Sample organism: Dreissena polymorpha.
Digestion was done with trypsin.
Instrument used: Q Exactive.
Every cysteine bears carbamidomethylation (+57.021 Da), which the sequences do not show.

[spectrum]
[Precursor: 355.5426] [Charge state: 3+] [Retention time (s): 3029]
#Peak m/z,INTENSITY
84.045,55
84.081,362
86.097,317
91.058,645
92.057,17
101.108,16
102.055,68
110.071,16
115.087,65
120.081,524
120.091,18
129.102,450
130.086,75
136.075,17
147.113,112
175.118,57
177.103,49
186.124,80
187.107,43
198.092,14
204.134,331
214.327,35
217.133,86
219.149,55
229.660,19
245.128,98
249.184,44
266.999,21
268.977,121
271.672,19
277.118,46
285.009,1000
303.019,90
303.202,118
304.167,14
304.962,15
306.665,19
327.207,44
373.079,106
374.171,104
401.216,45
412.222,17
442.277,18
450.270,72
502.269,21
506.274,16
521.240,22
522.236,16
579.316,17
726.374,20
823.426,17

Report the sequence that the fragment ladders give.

The precursor at m/z 355.5426, charge 3+, has a neutral mass of 1063.606 Da.

y series, C-terminal residue first, counted from water plus a proton (19.018):
y1 147.113: +128.095 = K
y2 204.134: +57.021 = G
y3 303.202: +99.068 = V
y4 450.270: +147.068 = F
y5 579.316: +129.046 = E
y6 726.374: +147.058 = F
y7 823.426: +97.052 = P
The whole peptide (MH+) lies 241.19 above the last y ion, matching a gap that fits K + L/I (order open)

The steps fix (241.19 Da)PFEFVGK, where a mass stands for residues that they leave open.

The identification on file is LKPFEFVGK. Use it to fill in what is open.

241.19: LK, 241.179 by calculation
Whole peptide: calculated 1063.607 Da, measured 1063.606.

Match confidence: 0.99
Peak identities: y1 147.113; y2 204.134; y3 303.202; y4 450.270; y5 579.316; y6 726.374; y7 823.426; y7++ 412.222; y1-H2O 129.102; y1-NH3 130.086; y2-H2O 186.124; y2-NH3 187.107; internal-FVG 304.167; internal-PFE 374.171; internal-KPFE 502.269; internal-PFEF 521.240; imm E-H2O 84.045; imm K-NH3 84.081; imm L/I 86.097; imm K 101.108; imm E 102.055; imm F 120.081